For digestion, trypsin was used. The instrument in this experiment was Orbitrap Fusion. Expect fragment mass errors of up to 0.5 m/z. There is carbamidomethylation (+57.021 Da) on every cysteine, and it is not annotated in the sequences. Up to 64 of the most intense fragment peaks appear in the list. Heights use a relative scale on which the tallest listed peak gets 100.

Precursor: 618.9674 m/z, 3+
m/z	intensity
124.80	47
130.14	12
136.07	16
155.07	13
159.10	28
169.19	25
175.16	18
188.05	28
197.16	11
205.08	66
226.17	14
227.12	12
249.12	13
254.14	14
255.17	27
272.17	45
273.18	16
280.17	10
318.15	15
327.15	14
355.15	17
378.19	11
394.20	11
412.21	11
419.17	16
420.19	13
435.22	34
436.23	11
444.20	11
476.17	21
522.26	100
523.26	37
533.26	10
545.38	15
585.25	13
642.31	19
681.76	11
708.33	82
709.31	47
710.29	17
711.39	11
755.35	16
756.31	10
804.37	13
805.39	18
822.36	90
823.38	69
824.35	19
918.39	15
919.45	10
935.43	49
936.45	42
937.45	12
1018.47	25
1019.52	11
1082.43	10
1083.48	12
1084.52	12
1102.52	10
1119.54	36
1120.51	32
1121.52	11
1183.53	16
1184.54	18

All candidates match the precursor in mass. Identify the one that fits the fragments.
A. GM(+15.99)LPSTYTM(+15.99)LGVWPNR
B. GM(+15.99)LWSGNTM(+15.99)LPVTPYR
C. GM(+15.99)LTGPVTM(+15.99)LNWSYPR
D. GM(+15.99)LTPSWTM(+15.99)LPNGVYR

It's C: GM(+15.99)LTGPVTM(+15.99)LNWSYPR. b and y ions matched to peaks: 5 for A, 5 for B, 15 for C and 5 for D.

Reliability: 99%
Fragment matches: {"136.07": "Imm-Y", "159.10": "Imm-W", "175.16": "y1", "205.08": "b2", "254.14": "y2-H2O", "255.17": "y2-NH3", "272.17": "y2", "318.15": "b3", "378.19": "b8-H2O²⁺", "419.17": "b4", "435.22": "y3", "436.23": "y3 M+1", "476.17": "b5", "522.26": "y4", "523.26": "y4 M+1", "642.31": "y10²⁺", "708.33": "y5", "709.31": "y5 M+1", "755.35": "b8-H2O", "804.37": "y6-H2O", "805.39": "y6-NH3", "822.36": "y6", "918.39": "y7-NH3", "919.45": "y7-NH3 M+1", "935.43": "y7", "1082.43": "y8", "1183.53": "y9"}